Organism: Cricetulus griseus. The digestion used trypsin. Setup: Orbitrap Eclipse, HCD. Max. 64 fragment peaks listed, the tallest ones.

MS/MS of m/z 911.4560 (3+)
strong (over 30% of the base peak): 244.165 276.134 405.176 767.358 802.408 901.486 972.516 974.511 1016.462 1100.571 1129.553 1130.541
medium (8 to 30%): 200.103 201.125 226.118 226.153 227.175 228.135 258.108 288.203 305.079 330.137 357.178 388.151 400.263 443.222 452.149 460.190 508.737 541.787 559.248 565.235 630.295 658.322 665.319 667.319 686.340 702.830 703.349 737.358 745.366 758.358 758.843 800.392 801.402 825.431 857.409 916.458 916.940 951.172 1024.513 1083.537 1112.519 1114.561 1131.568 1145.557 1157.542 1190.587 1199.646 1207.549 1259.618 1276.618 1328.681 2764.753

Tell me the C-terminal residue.
K = lysine.

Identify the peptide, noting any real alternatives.
NSQLDKNSEIFQEVQAVCDALGVPK
Assignment confidence: very high, 99%
Lower-ranked matches: nothing close

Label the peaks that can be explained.
244.17  y2
400.26  y4
802.41  y8
901.49  y9
972.52  y10
1100.57  y11
1199.65  y12
1328.68  y13
1145.56  y21(2+)
330.14  b3
443.22  b4
686.34  b6
800.39  b7
1016.46  b9
508.74  b9(2+)
1129.55  b10
1276.62  b11
702.83  b12(2+)
767.36  b13(2+)
916.46  b16(2+)
226.15  y2-H2O
1083.54  y11-NH3
541.79  y11-H2O(2+)
1112.52  b10-NH3
630.30  b11-NH3(2+)
758.36  b13-H2O(2+)
758.84  b13-NH3(2+)
200.10  internal-QA
228.14  internal-VQ
258.11  internal-QE
276.13  internal-FQ
357.18  internal-QLD
405.18  internal-FQE

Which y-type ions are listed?
y2, y4, y8, y9, y10, y11, y12, y13 and y21.